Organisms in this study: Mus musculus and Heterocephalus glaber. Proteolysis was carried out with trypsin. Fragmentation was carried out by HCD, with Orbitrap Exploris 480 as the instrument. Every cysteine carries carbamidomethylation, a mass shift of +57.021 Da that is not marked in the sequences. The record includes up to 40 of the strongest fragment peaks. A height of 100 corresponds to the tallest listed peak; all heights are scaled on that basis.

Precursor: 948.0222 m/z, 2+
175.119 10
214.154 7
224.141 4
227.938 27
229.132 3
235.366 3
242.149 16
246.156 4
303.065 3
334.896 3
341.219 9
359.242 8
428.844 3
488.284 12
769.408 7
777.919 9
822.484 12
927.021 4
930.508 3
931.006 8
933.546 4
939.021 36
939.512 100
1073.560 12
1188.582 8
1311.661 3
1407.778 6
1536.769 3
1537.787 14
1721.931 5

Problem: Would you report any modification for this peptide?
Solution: No reportable modification.

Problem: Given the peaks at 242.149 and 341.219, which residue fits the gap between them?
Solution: The peaks are 99.070 apart, matching valine (V) with residue mass 99.068.

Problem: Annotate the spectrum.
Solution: y1 +R (175.119) | y2 +A (246.156) | y3 +L (359.242) | y4 +E (488.284) | y9 (1073.560) | y10 +D (1188.582) | y13++ +PIR (777.919) | b2 +QL (242.149) | b3 +V (341.219) | b7 (822.484) | b12 (1407.778) | y2-NH3 (229.132) | y13-NH3 (1537.787) | y13-NH3++ (769.408) | b2-H2O (224.141) | a2 (214.154) | parent-H2O++ (939.021) | parent-NH3++ (939.512)

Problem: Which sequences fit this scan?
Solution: QLVPIRDQSLQEELAR [99%]

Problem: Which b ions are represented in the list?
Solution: b2, b3, b7 and b12.

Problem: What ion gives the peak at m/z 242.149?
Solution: For m/z 242.149, the assignment is b2: the first 2 residues (QL), charge 1+.